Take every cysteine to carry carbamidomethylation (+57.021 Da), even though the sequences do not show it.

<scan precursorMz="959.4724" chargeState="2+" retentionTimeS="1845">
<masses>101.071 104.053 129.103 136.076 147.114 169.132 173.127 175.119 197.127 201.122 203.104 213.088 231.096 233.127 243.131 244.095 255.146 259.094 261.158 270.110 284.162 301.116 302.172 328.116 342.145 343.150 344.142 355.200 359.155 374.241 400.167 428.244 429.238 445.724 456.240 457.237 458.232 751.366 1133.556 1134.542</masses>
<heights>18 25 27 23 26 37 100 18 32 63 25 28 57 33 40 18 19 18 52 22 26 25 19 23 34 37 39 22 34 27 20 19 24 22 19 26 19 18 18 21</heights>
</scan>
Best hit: TVTEQLNPDGIGCCLLK (possible)
Matched peaks: 101.071 = imm(Q) | 129.103 = y1-H2O | 147.114 = y1 | 173.127 = a2 | 201.122 = b2 | 284.162 = b3-H2O | 302.172 = b3

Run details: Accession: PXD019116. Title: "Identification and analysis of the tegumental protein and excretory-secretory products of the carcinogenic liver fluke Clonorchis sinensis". The study covers Rattus norvegicus and Clonorchis sinensis. Experimental condition: time: adult stage. Peptides were produced with trypsin as the protease. Spectrometer: LTQ Orbitrap Elite.